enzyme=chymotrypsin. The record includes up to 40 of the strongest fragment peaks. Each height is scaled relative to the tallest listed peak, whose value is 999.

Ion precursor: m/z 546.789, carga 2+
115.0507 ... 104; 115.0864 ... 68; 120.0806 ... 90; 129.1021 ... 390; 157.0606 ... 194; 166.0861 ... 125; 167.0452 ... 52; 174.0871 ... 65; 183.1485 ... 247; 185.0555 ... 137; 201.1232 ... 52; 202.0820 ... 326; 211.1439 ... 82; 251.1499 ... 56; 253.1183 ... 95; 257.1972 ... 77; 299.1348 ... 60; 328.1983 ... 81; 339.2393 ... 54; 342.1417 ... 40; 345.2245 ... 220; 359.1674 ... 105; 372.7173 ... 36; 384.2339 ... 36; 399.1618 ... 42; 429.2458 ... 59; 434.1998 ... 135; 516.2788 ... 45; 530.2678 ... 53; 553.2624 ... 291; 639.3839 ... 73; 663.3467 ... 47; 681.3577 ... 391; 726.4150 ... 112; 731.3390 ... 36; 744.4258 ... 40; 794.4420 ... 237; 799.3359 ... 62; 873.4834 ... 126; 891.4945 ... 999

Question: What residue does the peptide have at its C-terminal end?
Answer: Phenylalanine, written F.

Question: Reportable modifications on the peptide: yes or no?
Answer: No, there is none to report.

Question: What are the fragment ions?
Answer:
166.09 → y1 +F
253.12 → y2 +S
553.26 → y5 +KGD
681.36 → y6 +K
794.44 → y7 +I
891.49 → y8 +P
202.08 → b2 +SN
299.13 → b3 +P
663.35 → y6-H2O
873.48 → y8-H2O
185.06 → b2-NH3
174.09 → a2
183.15 → internal PI-CO
211.14 → internal PI
257.20 → internal KK
339.24 → internal PIK
429.25 → internal KKGD
639.38 → internal PIKKGD
120.08 → imm. F

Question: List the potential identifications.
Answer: {"SNPIKKGDSF": "almost certain"}

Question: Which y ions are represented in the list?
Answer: y1, y2, y5, y6, y7 and y8.

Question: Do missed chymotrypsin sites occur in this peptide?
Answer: It has none.

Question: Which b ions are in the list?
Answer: b2 and b3.

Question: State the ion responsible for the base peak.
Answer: m/z 891.4945 is labelled y8, which refers to the last 8 residues (PIKKGDSF), charge 1+.